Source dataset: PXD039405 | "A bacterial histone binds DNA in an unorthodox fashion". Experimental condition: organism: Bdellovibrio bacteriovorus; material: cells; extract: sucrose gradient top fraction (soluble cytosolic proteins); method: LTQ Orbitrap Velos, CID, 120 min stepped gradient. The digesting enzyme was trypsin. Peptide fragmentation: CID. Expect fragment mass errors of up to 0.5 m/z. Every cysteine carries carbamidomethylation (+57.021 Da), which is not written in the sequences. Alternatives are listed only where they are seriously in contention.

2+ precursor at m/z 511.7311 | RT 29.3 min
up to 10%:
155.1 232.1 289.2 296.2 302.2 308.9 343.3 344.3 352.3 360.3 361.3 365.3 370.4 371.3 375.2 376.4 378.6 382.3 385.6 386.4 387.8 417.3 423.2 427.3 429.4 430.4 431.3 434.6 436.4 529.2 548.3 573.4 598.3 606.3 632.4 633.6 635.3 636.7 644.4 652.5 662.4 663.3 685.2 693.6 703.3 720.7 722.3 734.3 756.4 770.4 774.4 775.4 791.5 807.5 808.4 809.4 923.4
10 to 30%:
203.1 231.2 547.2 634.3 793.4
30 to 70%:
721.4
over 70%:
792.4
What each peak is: 232.1 = y2; 634.3 = y6; 721.4 = y7; 792.4 = y8; 923.4 = y9; 231.2 = b2; 302.2 = b3; 662.4 = b7; 703.3 = y7-H2O; 774.4 = y8-H2O; 371.3 = b4-H2O; 203.1 = a2; 361.3 = y3 or a4; 547.2 = y5 or b6; 635.3 = y6 iso1; 663.3 = b7 iso1; 722.3 = y7 iso1; 793.4 = y8 iso1
Peptide matches:
* VMASSADEGR, probability 0.99
Mods: none
Precursor mass error: -2.2 ppm
Backbone bonds with an ion: 6 of 9
Precursor neutral mass: 1021.448 Da
Residues the ladder does not order: S5-D7, G9-R10